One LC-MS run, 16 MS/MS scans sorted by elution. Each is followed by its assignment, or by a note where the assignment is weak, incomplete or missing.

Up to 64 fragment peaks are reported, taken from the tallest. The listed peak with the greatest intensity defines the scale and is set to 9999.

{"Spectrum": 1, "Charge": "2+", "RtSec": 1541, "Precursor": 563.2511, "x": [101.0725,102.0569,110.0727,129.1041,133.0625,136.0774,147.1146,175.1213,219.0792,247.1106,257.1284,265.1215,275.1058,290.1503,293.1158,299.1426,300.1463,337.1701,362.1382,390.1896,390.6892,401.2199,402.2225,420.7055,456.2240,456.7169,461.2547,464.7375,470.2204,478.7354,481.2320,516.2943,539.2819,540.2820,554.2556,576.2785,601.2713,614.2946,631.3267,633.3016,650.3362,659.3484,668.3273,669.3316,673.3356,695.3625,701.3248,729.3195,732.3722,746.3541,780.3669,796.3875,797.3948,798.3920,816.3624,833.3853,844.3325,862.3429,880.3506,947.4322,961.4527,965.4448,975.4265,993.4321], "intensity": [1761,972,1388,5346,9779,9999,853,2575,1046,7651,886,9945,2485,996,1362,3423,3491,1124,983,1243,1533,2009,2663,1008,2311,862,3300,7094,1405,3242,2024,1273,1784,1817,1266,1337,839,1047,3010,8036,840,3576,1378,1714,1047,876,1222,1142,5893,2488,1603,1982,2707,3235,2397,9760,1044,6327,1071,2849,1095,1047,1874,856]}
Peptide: EYSDDRNIN
Conf.: 0.99
Theoretical neutral mass: 1124.4734 Da | Matched intensity: 40% | Source protein: 30S ribosomal protein S1 (rpsA, A0AB35G0T7) | Position in protein: 54-62 | Cleavage: one end was not made by the enzyme
Fragment ions: y1 = 133.06, y4 = 516.29, y5 = 631.33, y6 = 746.35, y7 = 833.39, b2 = 293.12, b7 = 880.35, b8 = 993.43, y5-NH3 = 614.29, y6-NH3 = 729.32, y7-NH3 = 816.36, b2-H2O = 275.11, b3-H2O = 362.14, b7-H2O = 862.34, b8-H2O = 975.43, a1 = 102.06, a2 = 265.12, a8 = 965.44, prec-H2O++ = 554.26, imm Y = 136.08

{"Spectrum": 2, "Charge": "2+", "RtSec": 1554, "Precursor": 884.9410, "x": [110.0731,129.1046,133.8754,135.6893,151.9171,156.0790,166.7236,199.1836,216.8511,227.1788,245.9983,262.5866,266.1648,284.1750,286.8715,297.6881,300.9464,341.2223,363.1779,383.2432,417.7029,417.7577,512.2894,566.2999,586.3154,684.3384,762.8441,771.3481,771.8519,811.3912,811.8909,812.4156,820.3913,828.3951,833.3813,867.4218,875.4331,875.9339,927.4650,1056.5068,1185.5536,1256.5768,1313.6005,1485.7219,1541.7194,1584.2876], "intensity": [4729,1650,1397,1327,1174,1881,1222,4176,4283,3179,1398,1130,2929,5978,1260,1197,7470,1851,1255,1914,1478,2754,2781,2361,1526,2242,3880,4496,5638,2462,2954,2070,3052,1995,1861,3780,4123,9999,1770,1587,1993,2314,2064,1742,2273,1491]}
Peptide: LLNNGAEEDKGDEVHK isolated at M+1
Conf.: 0.95
Theoretical neutral mass: 1766.8435 Da | Matched intensity: 63% | Source protein: Phosphate acyltransferase (plsX, A0AB35FZZ6) | Position in protein: 176-191
Fragment ions: y2 = 284.18, y3 = 383.24, y6 = 684.34, y8 = 927.47, y9 = 1056.51, y10 = 1185.55, y12 = 1313.60, y14 = 1541.72, y14++ = 771.35, b2 = 227.18, b3 = 341.22, b5 = 512.29, b12 = 1256.58, b15++ = 811.39, y1-H2O = 129.10, y2-H2O = 266.16, y14-NH3++ = 762.84, b6-NH3 = 566.30, a2 = 199.18, prec-H2O++ = 875.43, prec-NH3++ = 875.93, imm H = 110.07, y14++ isotope = 771.85, b15++ isotope = 811.89

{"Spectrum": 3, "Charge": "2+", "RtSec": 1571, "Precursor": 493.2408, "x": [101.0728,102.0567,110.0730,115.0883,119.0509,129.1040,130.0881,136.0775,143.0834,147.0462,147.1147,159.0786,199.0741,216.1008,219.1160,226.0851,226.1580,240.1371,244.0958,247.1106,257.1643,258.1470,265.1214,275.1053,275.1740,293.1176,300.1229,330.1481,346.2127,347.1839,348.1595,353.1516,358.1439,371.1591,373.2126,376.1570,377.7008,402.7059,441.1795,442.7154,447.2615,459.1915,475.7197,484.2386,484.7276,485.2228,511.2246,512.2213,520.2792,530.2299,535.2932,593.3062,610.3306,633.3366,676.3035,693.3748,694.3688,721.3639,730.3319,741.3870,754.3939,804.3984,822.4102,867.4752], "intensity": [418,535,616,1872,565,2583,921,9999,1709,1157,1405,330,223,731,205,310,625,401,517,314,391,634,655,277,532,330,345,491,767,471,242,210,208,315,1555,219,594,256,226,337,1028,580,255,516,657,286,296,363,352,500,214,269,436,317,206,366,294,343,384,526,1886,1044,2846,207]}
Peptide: YET(-18.01)YTAQK
Conf.: 0.85
Other candidates: YE(-18.01)TYTAQK - 0.05
Theoretical neutral mass: 984.4553 Da | Matched intensity: 58% | Source protein: Aldehyde-alcohol dehydrogenase (adhE, A0AB35G039) | Position in protein: 806-813
Fragment ions (first sequence): y1 = 147.11, y2 = 275.17, y3 = 346.21, y4 = 447.26, y5 = 610.33, y6++ = 347.18, y7 = 822.41, b2 = 293.12, b3 = 376.16, y1-H2O = 129.10, y1-NH3 = 130.09, y2-H2O = 257.16, y2-NH3 = 258.15, y5-NH3 = 593.31, y7-H2O = 804.40, y7-H2O++ = 402.71, b2-H2O = 275.11, b3-H2O = 358.14, a2 = 265.12, a3 = 348.16, prec-H2O++ = 484.24, prec-NH3++ = 484.73, int(T(-18.01)Y-CO) = 219.12, int(T(-18.01)Y) = 247.11, imm Q = 101.07, imm E = 102.06, imm Y = 136.08

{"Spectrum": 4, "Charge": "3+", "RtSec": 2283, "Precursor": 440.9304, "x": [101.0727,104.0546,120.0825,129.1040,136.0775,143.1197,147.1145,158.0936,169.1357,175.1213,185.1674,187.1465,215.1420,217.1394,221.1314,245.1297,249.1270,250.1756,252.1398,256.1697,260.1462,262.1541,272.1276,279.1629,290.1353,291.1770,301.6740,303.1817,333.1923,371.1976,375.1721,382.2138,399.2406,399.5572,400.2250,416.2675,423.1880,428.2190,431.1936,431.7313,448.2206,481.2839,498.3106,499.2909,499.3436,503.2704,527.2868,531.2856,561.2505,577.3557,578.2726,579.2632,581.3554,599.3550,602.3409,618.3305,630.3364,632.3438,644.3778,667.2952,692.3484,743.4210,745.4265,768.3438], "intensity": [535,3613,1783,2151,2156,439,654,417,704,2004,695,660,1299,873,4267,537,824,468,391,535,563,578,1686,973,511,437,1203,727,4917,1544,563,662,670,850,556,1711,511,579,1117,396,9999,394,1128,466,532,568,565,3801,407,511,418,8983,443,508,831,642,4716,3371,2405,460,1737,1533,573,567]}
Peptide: unidentified

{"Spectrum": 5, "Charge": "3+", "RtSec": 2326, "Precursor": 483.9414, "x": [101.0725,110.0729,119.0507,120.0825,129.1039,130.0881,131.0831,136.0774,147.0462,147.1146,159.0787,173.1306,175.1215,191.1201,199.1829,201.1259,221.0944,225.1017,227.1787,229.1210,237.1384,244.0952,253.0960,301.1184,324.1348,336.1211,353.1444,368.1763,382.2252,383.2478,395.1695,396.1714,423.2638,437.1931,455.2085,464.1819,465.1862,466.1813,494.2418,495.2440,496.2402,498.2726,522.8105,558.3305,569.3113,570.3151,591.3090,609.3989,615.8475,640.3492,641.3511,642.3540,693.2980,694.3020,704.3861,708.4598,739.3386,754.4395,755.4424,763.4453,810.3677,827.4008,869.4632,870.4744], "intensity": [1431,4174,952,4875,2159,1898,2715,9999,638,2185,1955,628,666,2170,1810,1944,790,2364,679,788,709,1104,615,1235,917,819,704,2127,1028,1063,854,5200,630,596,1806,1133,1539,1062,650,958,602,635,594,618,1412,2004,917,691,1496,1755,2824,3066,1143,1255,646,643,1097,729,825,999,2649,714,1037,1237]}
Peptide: AFDAAGAHVILHAR isolated at M+1
Conf.: 0.75
Fragment ions: y1 = 175.12, y5 = 609.40, y6 = 708.46, y7++ = 423.26, y10++ = 522.81, y11++ = 558.33, y12++ = 615.85, a2 = 191.12, imm H = 110.07, imm F = 120.08

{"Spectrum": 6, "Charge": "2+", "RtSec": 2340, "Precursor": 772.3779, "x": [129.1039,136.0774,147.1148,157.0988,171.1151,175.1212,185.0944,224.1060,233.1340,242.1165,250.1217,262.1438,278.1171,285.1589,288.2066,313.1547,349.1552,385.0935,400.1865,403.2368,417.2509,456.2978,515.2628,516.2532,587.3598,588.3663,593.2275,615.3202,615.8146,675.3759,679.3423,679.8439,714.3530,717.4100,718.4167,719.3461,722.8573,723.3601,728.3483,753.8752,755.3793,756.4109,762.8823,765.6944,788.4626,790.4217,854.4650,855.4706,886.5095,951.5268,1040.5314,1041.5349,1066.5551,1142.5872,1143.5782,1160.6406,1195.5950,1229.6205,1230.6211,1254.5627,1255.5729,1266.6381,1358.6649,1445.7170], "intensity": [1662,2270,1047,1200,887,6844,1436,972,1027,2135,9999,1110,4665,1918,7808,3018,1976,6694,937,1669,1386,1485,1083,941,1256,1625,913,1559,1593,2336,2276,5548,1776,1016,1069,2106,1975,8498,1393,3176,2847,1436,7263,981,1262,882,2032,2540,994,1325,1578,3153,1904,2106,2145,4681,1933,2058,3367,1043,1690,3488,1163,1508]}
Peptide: (+57.02)-GYAEDYLGEKVDK
Conf.: 0.50
Fragment ions: y1 = 147.11, y2 = 262.14, y6 = 675.38, y7 = 788.46, y8 = 951.53, y9 = 1066.56, y10 = 1195.60, y11 = 1266.64, b2 = 278.12, b3 = 349.16, b5 = 593.23, y1-H2O = 129.10, a2 = 250.12, imm Y = 136.08

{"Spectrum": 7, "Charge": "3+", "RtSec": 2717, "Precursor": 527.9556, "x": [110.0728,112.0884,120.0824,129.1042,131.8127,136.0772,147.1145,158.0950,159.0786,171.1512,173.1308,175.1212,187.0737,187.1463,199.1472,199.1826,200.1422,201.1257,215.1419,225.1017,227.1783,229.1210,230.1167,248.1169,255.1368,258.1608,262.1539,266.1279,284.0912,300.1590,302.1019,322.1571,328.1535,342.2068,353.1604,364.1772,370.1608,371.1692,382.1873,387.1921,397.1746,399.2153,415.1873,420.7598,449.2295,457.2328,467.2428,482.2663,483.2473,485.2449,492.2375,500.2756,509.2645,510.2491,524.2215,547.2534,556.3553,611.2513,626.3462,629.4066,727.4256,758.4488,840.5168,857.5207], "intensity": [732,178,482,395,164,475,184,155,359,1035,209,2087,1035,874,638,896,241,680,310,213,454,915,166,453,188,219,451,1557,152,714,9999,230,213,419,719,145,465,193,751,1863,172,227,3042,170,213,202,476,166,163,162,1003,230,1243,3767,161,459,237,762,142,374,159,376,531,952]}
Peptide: KSGLLGLSTISSDM(+15.99)R isolated at M+1
Conf.: 0.30
Other candidates: KSGLLGISTISSDM(+15.99)R isolated at M+1 - 0.30
Fragment ions (first sequence): y1 = 175.12, y2 = 322.16, y4 = 524.22, y5 = 611.25, b6 = 556.36, b9 = 857.52, y1-NH3 = 158.10, y2-CH4SO = 258.16, y5-CH4SO = 547.25, imm R-NH3 = 112.09

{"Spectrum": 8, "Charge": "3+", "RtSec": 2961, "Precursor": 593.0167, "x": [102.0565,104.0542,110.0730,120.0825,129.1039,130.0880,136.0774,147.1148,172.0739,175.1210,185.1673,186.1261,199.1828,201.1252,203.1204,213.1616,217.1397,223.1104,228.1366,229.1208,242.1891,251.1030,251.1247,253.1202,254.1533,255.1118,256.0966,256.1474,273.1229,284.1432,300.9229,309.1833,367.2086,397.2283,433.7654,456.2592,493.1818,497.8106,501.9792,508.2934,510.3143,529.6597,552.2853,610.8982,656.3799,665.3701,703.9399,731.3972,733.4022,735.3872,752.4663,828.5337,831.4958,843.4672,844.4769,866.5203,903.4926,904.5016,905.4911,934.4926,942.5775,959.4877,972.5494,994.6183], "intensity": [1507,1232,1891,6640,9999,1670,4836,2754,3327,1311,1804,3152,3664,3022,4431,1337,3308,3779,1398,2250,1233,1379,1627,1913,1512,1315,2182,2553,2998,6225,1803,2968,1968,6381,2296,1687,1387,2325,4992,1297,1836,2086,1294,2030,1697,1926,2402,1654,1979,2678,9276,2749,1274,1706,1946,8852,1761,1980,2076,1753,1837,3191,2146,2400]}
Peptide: NGTPWLIKPLSIHATK isolated at M+1
Conf.: 0.99
Theoretical neutral mass: 1775.0094 Da | Matched intensity: 42%
Fragment ions: y1 = 147.11, y4 = 456.26, y6 = 656.38, y8 = 866.52, y8++ = 433.77, y9 = 994.62, y9++ = 497.81, y11++ = 610.90, y12++ = 703.94, y13++ = 752.47, y13+++ = 501.98, y15++ = 831.50, b2 = 172.07, b3 = 273.12, y1-H2O = 129.10, y1-NH3 = 130.09, b3-H2O = 255.11, b3-NH3 = 256.10, int(PWL) = 397.23, int(PWLI) = 510.31, imm H = 110.07

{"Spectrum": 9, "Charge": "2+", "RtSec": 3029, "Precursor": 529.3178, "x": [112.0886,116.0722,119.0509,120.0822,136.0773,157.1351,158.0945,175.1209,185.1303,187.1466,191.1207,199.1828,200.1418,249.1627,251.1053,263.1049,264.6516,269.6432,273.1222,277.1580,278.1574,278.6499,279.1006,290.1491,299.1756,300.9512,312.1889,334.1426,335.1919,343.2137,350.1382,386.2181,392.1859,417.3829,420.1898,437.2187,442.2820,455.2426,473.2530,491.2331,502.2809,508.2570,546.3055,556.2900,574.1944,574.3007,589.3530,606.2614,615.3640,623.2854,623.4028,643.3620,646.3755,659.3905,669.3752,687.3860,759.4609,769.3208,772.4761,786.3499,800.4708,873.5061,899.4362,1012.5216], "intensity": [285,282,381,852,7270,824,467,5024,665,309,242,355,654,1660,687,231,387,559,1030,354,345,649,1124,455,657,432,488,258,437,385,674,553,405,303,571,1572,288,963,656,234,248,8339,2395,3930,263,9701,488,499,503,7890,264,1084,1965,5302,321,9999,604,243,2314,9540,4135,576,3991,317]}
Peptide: ALNIGFVPAR
Conf.: 0.90
Theoretical neutral mass: 1056.6080 Da | Matched intensity: 12% | Cleavage: one end was not made by the enzyme
Fragment ions: y1 = 175.12, y3 = 343.21, y4 = 442.28, y5 = 589.35, y6 = 646.38, y7 = 759.46, y8 = 873.51, b2 = 185.13, b3 = 299.18, y1-NH3 = 158.09, a2 = 157.14, imm R-NH3 = 112.09, imm F = 120.08

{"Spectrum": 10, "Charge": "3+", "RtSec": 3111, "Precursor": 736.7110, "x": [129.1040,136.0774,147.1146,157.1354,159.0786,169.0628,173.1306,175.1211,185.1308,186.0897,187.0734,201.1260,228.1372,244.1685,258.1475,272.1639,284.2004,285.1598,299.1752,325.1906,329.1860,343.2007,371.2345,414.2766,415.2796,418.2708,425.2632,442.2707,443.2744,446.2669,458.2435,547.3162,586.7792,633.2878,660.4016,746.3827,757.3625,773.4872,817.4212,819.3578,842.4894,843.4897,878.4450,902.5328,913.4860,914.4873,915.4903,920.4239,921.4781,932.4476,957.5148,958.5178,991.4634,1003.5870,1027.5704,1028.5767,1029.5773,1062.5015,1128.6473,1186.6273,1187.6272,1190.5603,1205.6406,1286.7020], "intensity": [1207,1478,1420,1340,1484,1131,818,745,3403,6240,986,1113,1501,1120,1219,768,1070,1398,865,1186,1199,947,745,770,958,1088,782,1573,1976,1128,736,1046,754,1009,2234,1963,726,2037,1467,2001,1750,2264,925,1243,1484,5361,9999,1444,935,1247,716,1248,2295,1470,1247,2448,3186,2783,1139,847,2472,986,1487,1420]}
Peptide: DAPKYDELAN(+0.98)STEILETGIK
Conf.: 0.98
Theoretical neutral mass: 2207.0845 Da | Matched intensity: 28%
Fragment ions: y1 = 147.11, y4 = 418.27, y5 = 547.32, y6 = 660.40, y7 = 773.49, y8 = 902.53, y9 = 1003.59, y11 = 1205.64, y15++ = 817.42, b2 = 187.07, b7 = 819.36, b8 = 932.45, y1-H2O = 129.10, y4-NH3++ = 201.13, y11-H2O = 1187.63, b2-H2O = 169.06, a2 = 159.08, int(TGI) = 272.16, int(PKYDEL) = 746.38, imm Y = 136.08

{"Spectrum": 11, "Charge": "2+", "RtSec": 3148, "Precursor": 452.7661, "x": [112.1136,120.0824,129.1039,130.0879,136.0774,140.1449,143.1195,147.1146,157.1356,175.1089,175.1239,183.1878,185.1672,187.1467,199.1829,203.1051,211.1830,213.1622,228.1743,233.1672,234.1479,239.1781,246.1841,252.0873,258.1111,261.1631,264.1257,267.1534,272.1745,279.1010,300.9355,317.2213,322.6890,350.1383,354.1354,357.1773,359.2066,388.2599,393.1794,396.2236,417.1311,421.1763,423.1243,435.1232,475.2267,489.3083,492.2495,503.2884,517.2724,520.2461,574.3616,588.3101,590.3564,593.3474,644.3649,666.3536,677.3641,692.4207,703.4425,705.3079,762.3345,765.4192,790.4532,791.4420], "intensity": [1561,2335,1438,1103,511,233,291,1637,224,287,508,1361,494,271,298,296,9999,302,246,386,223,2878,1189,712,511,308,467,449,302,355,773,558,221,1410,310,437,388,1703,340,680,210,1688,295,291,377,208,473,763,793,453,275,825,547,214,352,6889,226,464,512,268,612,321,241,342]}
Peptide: (+26.02)-IVYDAAVK
Conf.: 0.80
Fragment ions: y1 = 147.11, y2 = 246.18, y3 = 317.22, y4 = 388.26, y5 = 503.29, y6 = 666.35, y7 = 765.42, b2 = 239.18, b4 = 517.27, b5 = 588.31, y1-H2O = 129.10, y1-NH3 = 130.09, y2-H2O = 228.17, a1 = 112.11, a2 = 211.18, int(DAA) = 258.11, int(YD) = 279.10, int(YDA) = 350.14, int(YDAA) = 421.18, imm Y = 136.08

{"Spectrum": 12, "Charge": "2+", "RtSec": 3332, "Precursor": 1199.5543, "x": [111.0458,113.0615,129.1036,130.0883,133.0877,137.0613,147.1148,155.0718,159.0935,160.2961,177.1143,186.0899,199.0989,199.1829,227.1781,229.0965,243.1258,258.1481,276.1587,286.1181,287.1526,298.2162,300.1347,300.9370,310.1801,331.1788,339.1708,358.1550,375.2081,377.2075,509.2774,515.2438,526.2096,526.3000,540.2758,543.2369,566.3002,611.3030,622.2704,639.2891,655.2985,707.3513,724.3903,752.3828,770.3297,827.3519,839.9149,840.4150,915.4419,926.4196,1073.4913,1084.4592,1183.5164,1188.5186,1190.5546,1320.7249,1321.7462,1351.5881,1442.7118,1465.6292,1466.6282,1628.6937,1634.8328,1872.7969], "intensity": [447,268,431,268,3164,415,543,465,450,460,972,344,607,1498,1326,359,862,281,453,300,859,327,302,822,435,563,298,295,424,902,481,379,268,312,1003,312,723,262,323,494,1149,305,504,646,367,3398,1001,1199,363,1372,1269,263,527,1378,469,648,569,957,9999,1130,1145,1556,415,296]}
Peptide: LIANNGWYNYDFVGDDYTEK isolated at M+1
Conf.: 0.98
Theoretical neutral mass: 2396.0597 Da | Matched intensity: 46% | Source protein: Metallophosphoesterase (KII88_02155, A0AB35FXK3) | Position in protein: 107-126
Fragment ions: y1 = 147.11, y2 = 276.16, y3 = 377.21, y4 = 540.28, y5 = 655.30, y6 = 770.33, y7 = 827.35, y8 = 926.42, y9 = 1073.49, y10 = 1188.52, y11 = 1351.59, y12 = 1465.63, y13 = 1628.69, b2 = 227.18, b3 = 298.22, b5 = 526.30, y1-H2O = 129.10, y1-NH3 = 130.09, y2-H2O = 258.15, b5-NH3 = 509.28, b6-NH3 = 566.30, b7-NH3 = 752.38, b8-NH3 = 915.44, a2 = 199.18, int(AN) = 186.09, int(NN) = 229.10, int(NNG) = 286.12, int(ANN) = 300.13, int(NGW) = 358.16, imm W = 159.09, y12 isotope = 1466.63

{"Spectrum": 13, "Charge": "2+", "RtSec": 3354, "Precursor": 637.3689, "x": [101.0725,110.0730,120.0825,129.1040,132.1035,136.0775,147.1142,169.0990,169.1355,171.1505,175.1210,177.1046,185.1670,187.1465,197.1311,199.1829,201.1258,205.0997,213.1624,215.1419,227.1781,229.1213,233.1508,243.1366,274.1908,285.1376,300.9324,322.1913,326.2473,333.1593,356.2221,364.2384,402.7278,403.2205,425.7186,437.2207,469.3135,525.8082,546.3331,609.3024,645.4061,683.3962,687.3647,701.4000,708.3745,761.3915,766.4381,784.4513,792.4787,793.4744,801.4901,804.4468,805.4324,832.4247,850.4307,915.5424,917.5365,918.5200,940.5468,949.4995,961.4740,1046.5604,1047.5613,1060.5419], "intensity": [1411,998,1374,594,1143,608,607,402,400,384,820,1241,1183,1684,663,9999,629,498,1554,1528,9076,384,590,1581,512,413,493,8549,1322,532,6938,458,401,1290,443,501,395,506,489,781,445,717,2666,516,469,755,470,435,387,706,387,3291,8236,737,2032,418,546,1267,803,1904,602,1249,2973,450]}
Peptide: IIELPVTAN(+0.98)FR
Conf.: 0.99
Theoretical neutral mass: 1272.7078 Da | Matched intensity: 60%
Fragment ions: y1 = 175.12, y2 = 322.19, y3 = 437.22, y5 = 609.30, y6 = 708.37, y7 = 805.43, y7++ = 403.22, y8 = 918.52, y9 = 1047.56, b2 = 227.18, b3 = 356.22, b4 = 469.31, a2 = 199.18, int(PV-CO) = 169.14, int(PV) = 197.13, int(VT) = 201.13, int(IE-CO) = 215.14, int(IE) = 243.14, imm F = 120.08

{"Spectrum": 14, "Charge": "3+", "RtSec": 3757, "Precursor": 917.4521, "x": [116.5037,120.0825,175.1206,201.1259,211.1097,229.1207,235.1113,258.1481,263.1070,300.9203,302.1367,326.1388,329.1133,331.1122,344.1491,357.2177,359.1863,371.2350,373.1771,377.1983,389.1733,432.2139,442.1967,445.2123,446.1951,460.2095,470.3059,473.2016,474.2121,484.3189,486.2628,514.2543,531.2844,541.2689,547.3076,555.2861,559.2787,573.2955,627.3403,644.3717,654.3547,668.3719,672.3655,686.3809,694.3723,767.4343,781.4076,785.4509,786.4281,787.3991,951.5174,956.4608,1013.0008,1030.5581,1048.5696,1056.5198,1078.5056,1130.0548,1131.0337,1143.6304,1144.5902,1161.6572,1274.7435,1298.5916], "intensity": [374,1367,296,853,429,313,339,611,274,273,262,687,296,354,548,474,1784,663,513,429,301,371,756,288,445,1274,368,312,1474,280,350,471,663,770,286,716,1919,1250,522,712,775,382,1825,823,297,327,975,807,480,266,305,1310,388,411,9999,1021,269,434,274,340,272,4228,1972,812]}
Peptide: EVDFFSIGTNDLIGYTMAADRGNDK isolated at M+1
Conf.: 0.90
Theoretical neutral mass: 2748.2701 Da | Matched intensity: 16%
Fragment ions: y10 = 1078.51, y12 = 1298.59, y18++ = 956.46, y19++ = 1013.00, y20++ = 1056.52, y21++ = 1130.05, b2 = 229.12, b3 = 344.15, b2-H2O = 211.11, b3-H2O = 326.14, a2 = 201.13, imm F = 120.08

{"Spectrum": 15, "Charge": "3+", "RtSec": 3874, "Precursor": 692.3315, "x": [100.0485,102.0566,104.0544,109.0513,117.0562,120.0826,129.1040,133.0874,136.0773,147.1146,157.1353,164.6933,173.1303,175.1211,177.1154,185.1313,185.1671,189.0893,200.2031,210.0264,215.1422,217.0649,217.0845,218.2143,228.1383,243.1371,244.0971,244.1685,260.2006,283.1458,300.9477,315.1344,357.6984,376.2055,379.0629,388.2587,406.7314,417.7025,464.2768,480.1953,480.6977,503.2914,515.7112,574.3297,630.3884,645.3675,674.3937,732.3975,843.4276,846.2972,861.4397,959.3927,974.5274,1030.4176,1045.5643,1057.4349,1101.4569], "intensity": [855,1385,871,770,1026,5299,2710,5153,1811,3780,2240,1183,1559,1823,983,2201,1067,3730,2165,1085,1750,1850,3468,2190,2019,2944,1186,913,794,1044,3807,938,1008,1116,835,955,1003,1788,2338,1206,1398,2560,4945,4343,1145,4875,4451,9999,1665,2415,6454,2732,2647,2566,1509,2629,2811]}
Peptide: SETNNEFLAALESAADQIK with an aluminium ion in place of three protons (+23.958 Da) (unlocalised)
Conf.: 0.90
Source protein: 30S ribosomal protein S1 (rpsA, A0AB35G0T7) | Position in protein: 2-20
Fragment ions: y1 = 147.11, y2 = 260.20, y3 = 388.26, y4 = 503.29, y5 = 574.33, y6 = 645.37, y7 = 732.40, y8 = 861.44, y9 = 974.53, y10 = 1045.56, b2 = 217.08, b7 = 846.30, b9 = 1030.42, b10 = 1101.46, y1-H2O = 129.10, y7-H2O++ = 357.70, y8-H2O = 843.43, a2 = 189.09, int(LA-CO) = 157.14, int(LA) = 185.13, int(LE-CO) = 215.14, int(LE) = 243.14, int(DQ) = 244.10, int(ADQ) = 315.13, imm E = 102.06, imm F = 120.08

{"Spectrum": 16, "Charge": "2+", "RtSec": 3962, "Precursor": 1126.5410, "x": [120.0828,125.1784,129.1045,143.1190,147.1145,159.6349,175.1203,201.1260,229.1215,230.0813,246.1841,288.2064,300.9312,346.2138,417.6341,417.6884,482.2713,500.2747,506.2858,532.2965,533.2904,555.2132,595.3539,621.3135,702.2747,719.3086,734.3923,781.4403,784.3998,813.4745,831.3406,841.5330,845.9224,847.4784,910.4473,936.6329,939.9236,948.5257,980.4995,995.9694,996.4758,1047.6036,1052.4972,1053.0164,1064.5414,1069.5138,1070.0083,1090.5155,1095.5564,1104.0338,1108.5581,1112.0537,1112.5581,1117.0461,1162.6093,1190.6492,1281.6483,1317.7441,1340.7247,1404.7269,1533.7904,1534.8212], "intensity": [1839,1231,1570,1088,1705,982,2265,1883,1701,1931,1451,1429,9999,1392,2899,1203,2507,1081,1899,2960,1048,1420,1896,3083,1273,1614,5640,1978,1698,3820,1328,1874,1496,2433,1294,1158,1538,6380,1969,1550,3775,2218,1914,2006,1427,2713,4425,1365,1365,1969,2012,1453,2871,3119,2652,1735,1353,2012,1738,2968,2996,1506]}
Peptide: DLNDNFENQDVTILDW(+31.99)LR
Conf.: 0.90
Theoretical neutral mass: 2251.0393 Da | Matched intensity: 24%
Fragment ions: y1 = 175.12, y2 = 288.21, y5 = 734.39, y6 = 847.48, y7 = 948.53, y8 = 1047.60, y11 = 1404.73, b2 = 229.12, b6 = 719.31, b5-NH3 = 555.21, b6-NH3 = 702.27, a2 = 201.13, imm F = 120.08

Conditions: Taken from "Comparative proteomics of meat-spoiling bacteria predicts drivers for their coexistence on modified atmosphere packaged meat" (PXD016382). Sample conditions: material: bacterial cells; medium: meat simulation medium; time: exponential growth phase. Cleavage enzyme: trypsin. Acquired on Q Exactive HF-X with HCD.